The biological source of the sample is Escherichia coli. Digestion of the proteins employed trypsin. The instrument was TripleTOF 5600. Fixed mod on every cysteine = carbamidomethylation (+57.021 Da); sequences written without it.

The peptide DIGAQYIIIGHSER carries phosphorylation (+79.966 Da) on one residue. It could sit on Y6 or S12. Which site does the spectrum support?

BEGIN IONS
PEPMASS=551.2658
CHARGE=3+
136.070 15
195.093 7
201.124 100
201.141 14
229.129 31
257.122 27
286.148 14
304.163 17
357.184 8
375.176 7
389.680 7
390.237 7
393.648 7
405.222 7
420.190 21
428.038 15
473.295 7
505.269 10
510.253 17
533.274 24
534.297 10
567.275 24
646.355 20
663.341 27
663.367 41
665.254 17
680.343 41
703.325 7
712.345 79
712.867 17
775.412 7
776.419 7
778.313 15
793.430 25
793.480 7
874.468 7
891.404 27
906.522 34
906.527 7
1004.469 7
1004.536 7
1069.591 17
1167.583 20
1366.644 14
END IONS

Checked against y6+ at 778.313, b8+ at 874.468 and y7+ at 891.404: S12 fits, no fit for Y6. Answer: S12 (DIGAQYIIIGHS[Phospho]ER).

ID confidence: secure, 99%
Peak assignments: 201.124 -> a2+, 712.345 -> y12++, 680.343 -> y6-H3PO4+, 906.522 -> y8-H3PO4+, 663.341 -> y12-H3PO4++, 257.122 -> internal GAQ, 891.404 -> y7+, 793.430 -> y7-H3PO4+, 567.275 -> y5-H3PO4+, 420.190 -> internal GAQY, 304.163 -> y2+, 1069.591 -> y9-H3PO4+, 778.313 -> y6+, 286.148 -> y2-H2O+, 1366.644 -> y11+, 390.237 -> internal YII, 703.325 -> y12-H2O++, 874.468 -> b8+